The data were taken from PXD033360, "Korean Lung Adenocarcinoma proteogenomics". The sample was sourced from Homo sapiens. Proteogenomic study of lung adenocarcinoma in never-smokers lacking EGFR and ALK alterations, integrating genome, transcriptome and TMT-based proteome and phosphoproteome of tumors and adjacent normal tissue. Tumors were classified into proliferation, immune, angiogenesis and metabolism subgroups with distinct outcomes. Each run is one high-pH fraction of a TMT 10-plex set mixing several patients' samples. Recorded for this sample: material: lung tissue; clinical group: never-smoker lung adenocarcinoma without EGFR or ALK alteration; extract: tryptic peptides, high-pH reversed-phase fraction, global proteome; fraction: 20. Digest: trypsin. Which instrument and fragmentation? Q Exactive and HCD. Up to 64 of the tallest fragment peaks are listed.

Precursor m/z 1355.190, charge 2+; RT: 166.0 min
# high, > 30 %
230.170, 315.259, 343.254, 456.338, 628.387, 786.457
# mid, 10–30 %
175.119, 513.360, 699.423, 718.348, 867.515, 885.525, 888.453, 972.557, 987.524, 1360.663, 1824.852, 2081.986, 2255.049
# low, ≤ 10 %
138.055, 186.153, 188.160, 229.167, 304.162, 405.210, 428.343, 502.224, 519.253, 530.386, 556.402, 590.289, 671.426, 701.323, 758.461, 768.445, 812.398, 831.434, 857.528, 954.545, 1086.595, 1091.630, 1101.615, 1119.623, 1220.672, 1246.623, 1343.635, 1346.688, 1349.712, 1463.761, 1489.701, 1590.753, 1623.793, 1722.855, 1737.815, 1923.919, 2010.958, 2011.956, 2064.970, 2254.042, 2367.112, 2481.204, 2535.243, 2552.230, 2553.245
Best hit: [TMT6plex]-LLGDASVSFTENC[Carbamidomethyl]VVGIQANTER
Probability correct: 99%
Mods: a TMT 6/10/11-plex tag on the N-terminus and carbamidomethylation on C13
Calculated mass: 2708.3642 Da
Share of listed intensity explained: 93%
Backbone bonds with an ion: 22 of 22
Protein: Fumarate hydratase, mitochondrial (FH, P07954)
Residues: 422-444
Taxon: Homo sapiens
Ions assigned:
ion	m/z
y1	175.119
y2	304.162
y3	405.210
y4	519.253
y5	590.289
y6	718.348
y7	831.434
y8	888.453
y9	987.524
y10	1086.595
y11	1246.623
y12	1360.663
y13	1489.701
y14	1590.753
y15	1737.815
y16	1824.852
y17	1923.919
y18	2010.958
y19	2081.986
y21	2254.042
y22	2367.112
b1	343.254
b2	456.338
b3	513.360
b4	628.387
b5	699.423
b6	786.457
b7	885.525
b8	972.557
b9	1119.623
b10	1220.672
b11	1349.712
b12	1463.761
b13	1623.793
b14	1722.855
b22	2535.243
y4-17	502.224
y6-17	701.323
y12-17	1343.635
y19-17	2064.970
b6-18	768.445
b7-18	867.515
b8-18	954.545
b9-18	1101.615
a1	315.259
a2	428.343
a5	671.426
a6	758.461
a7	857.528
a9	1091.630
whole tag	230.170
y18 M+1	2011.956
y21 M+1	2255.049